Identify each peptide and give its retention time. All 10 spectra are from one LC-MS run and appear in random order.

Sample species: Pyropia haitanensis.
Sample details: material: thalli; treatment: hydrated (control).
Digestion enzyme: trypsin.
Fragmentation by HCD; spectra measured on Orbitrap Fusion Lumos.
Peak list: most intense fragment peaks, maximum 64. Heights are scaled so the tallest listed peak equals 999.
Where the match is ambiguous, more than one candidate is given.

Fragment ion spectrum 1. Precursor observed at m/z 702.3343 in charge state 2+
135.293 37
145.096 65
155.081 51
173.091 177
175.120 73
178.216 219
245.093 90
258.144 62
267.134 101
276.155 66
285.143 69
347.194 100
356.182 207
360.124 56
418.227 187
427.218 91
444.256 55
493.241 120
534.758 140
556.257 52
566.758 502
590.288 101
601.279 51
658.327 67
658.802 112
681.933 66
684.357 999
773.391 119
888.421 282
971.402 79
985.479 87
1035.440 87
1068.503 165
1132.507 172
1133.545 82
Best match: TAVPM[Oxidation]DAGSNPTAR
Match confidence: 99%
Matched peaks: 175.120 (y1); 444.256 (y4); 773.391 (y8); 888.421 (y9); 1035.440 (y10); 1132.507 (y11); 566.758 (y11(2+)); 173.091 (b2); 1068.503 (y11-CH4SO); 534.758 (y11-CH4SO(2+)); 155.081 (b2-H2O); 145.096 (a2); 360.124 (int PM[Oxidation]D)
Eluted at 9.8 min

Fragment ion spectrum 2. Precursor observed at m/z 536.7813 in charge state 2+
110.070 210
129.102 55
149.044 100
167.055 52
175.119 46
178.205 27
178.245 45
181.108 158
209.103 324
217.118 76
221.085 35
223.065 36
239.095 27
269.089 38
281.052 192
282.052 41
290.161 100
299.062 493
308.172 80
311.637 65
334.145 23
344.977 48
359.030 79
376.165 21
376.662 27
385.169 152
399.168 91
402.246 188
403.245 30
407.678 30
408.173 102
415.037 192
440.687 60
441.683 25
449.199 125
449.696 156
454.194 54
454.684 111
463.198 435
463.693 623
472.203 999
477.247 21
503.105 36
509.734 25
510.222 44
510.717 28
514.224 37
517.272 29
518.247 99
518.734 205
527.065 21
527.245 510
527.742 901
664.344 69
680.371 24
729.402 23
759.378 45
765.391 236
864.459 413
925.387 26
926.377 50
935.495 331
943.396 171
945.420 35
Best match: HAVTFDGVAR
Match confidence: 99%
Matched peaks: 175.119 (y1); 402.246 (y4); 517.272 (y5); 664.344 (y6); 765.391 (y7); 864.459 (y8); 935.495 (y9); 209.103 (b2); 308.172 (b3); 290.161 (b3-H2O); 181.108 (a2); 110.070 (imm. H)
Eluted at 15.0 min

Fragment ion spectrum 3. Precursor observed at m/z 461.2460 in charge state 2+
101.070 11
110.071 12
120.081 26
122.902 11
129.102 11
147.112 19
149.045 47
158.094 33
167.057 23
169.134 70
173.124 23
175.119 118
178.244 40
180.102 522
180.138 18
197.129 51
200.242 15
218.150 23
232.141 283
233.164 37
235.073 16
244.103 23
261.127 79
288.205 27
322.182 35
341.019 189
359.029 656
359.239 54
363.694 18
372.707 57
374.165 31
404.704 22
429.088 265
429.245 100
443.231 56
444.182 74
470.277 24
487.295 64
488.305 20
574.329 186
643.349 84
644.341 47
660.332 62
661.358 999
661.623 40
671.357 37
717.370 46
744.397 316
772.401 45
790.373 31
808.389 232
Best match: IM[Oxidation]SSQALR
Match confidence: 99%
Matched peaks: 175.119 (y1); 288.205 (y2); 359.239 (y3); 487.295 (y4); 574.329 (y5); 661.358 (y6); 808.389 (y7); 404.704 (y7(2+)); 261.127 (b2); 158.094 (y1-NH3); 470.277 (y4-NH3); 643.349 (y6-H2O); 644.341 (y6-NH3); 322.182 (y6-H2O(2+)); 744.397 (y7-CH4SO); 790.373 (y7-H2O); 197.129 (b2-CH4SO); 429.245 (prec-CH4SO(2+)); 374.165 (int SSQA); 101.070 (imm. Q)
Eluted at 9.1 min

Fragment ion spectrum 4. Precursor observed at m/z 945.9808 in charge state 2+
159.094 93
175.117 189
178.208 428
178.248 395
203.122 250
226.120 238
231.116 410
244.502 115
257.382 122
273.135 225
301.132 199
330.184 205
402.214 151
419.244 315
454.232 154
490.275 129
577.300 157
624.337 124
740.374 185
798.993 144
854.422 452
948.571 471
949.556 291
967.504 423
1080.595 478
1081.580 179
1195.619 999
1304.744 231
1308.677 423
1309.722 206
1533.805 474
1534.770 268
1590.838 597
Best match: NWGPQIDLLNYSAPFR
Match confidence: 99%
Matched peaks: 175.117 (y1); 419.244 (y3); 490.275 (y4); 577.300 (y5); 740.374 (y6); 854.422 (y7); 967.504 (y8); 1080.595 (y9); 1195.619 (y10); 1308.677 (y11); 1533.805 (y13); 1590.838 (y14); 301.132 (b2); 402.214 (y3-NH3); 273.135 (a2); 226.120 (int PQ); 454.232 (int PQID); 159.094 (imm. W)
Eluted at 58.0 min

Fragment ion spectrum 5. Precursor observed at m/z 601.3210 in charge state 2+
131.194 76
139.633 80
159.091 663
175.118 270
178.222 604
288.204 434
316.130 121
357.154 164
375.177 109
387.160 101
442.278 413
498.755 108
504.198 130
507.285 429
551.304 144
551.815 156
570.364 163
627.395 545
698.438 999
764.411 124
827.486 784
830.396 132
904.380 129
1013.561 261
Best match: STWEAGKPVAR
Match confidence: 99%
Matched peaks: 175.118 (y1); 442.278 (y4); 570.364 (y5); 627.395 (y6); 698.438 (y7); 827.486 (y8); 1013.561 (y9); 507.285 (y9(2+)); 357.154 (b3-H2O); 316.130 (int WE); 159.091 (imm. W)
Eluted at 10.7 min

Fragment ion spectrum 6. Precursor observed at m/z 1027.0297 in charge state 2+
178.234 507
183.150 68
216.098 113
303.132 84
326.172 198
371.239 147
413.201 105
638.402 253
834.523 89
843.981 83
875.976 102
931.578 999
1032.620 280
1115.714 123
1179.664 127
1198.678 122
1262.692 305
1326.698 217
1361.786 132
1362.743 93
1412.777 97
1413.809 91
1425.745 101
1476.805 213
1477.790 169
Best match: SQSPIDVM[Oxidation]M[Oxidation]TPPVGPLPVR
Match confidence: 99%
Matched peaks: 371.239 (y3); 638.402 (y6); 834.523 (y8); 931.578 (y9); 1032.620 (y10); 1179.664 (y11); 1326.698 (y12); 875.976 (y16(2+)); 216.098 (b2); 303.132 (b3); 1262.692 (y12-CH4SO); 1476.805 (y14-CH4SO); 326.172 (int PID)
Eluted at 41.8 min

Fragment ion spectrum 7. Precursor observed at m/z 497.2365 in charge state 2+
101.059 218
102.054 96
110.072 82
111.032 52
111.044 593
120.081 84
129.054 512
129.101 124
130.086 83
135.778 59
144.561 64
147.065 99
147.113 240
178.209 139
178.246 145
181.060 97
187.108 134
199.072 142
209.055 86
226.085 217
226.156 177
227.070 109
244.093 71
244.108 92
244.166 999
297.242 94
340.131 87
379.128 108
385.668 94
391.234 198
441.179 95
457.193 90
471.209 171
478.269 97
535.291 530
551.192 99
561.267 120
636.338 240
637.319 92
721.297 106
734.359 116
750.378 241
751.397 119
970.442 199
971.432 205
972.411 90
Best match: ENNTGSFPK
Match confidence: 99%
Matched peaks: 147.113 (y1); 244.166 (y2); 391.234 (y3); 478.269 (y4); 535.291 (y5); 636.338 (y6); 750.378 (y7); 244.093 (b2); 129.101 (y1-H2O); 130.086 (y1-NH3); 226.156 (y2-H2O); 226.085 (b2-H2O); 227.070 (b2-NH3); 340.131 (b3-H2O); 441.179 (b4-H2O); 102.054 (a1); 120.081 (imm. F)
Eluted at 10.3 min

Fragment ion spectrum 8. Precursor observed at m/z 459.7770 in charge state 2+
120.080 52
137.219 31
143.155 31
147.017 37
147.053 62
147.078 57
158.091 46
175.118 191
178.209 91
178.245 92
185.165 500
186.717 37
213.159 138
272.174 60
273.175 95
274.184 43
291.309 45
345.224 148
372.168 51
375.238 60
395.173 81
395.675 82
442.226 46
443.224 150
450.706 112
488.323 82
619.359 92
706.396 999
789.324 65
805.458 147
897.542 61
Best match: LVSMLTVR
Match confidence: 99%
Matched peaks: 175.118 (y1); 274.184 (y2); 375.238 (y3); 488.323 (y4); 619.359 (y5); 706.396 (y6); 805.458 (y7); 213.159 (b2); 158.091 (y1-NH3); 185.165 (a2)
Eluted at 34.2 min

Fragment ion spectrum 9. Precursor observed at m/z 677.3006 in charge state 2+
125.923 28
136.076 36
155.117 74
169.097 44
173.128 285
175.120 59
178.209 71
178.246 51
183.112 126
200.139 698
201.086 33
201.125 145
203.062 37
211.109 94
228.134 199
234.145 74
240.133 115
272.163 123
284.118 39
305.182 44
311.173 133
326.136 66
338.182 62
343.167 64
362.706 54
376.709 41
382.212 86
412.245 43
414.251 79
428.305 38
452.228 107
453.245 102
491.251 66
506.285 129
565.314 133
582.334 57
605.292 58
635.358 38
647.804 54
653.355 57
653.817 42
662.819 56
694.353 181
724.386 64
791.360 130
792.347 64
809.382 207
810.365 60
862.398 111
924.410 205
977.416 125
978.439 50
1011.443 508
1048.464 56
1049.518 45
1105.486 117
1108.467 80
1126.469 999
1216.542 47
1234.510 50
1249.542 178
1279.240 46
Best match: NLDSDDEINYR
Match confidence: 99%
Matched peaks: 175.120 (y1); 338.182 (y2); 452.228 (y3); 565.314 (y4); 694.353 (y5); 809.382 (y6); 924.410 (y7); 1011.443 (y8); 1126.469 (y9); 228.134 (b2); 343.167 (b3); 791.360 (y6-H2O); 792.347 (y6-NH3); 1108.467 (y9-H2O); 211.109 (b2-NH3); 326.136 (b3-NH3); 200.139 (a2); 136.076 (imm. Y)
Eluted at 20.3 min

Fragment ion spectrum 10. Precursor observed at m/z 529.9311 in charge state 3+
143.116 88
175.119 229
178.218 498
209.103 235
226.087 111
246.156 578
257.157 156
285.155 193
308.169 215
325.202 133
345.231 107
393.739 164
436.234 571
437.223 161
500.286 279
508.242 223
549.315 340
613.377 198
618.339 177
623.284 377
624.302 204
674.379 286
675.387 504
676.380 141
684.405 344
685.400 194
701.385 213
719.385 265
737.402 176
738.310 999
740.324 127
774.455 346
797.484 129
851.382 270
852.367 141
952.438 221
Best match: HAVQLSTIDDFDAR
Match confidence: 99%
Matched peaks: 175.119 (y1); 246.156 (y2); 508.242 (y4); 623.284 (y5); 738.310 (y6); 851.382 (y7); 952.438 (y8); 209.103 (b2); 308.169 (b3); 436.234 (b4); 549.315 (b5); 737.402 (b7); 618.339 (b6-H2O); 719.385 (b7-H2O)
Eluted at 32.3 min